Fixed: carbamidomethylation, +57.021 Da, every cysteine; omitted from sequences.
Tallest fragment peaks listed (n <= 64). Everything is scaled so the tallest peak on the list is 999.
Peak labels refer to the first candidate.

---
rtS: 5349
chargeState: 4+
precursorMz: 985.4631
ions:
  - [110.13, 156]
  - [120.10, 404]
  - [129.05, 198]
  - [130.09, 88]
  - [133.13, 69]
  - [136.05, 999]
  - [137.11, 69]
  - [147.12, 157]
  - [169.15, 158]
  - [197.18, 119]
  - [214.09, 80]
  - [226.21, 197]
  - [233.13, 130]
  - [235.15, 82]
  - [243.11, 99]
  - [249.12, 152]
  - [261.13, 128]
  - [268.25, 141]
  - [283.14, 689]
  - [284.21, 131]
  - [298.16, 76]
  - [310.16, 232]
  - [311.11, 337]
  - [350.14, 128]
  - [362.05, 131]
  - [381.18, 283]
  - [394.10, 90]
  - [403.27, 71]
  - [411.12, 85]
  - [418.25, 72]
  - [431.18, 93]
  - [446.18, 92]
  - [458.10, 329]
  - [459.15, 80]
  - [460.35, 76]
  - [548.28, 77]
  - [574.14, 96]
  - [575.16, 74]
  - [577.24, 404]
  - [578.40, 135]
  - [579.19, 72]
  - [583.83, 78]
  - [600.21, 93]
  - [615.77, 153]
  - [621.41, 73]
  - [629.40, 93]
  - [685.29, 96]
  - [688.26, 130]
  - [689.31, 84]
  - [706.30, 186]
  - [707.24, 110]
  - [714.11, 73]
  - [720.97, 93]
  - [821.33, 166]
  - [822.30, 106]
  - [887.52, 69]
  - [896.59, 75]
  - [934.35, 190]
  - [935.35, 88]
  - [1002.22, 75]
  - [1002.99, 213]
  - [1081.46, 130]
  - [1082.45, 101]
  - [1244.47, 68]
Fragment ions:
mz,ion
136.05,Imm-Y
283.14,a2+
577.24,y5+
120.10,Imm-F
311.11,b2+
458.10,b3+
381.18,y3+
310.16,y2+
1002.99,y17++
129.05,y1-H2O+
934.35,y8+
706.30,y6+
821.33,y7+
147.12,y1+
110.13,Imm-H
578.40,y5+ iso1
1081.46,y9+
688.26,y6-H2O+
707.24,y6+ iso1
822.30,y7+ iso1
1082.45,y9+ iso1
685.29,b5+
935.35,y8+ iso1
411.12,y7++
459.15,b3+ iso1
548.28,b9++
896.59,y15++
1244.47,y10+
Match: YFM(ox)LNKPQGYVCSTDDPDHPTVLYFLDEPVAYK
Reliability: near certain
Alternatives: none close
Mods: oxidation on M3 | Formula: C181H260N40O55S2 | Share of listed intensity explained: 63% | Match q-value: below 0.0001 | Measured neutral mass: 3937.823 Da | Residues the ladder does not order: Y1-F2, L4-N5, K6-G9, Y10-D16, P17-D18, H19-L23, P29-V30

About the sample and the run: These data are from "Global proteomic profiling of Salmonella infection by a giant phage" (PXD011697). The sample under study is from Salmonella phage SPN3US. Sample conditions: material: cells; medium: M9CA medium with glucose. Digestion: trypsin. What were the spectra measured on? Orbitrap Fusion Lumos. The fragment scans are low resolution (about ±0.5 m/z).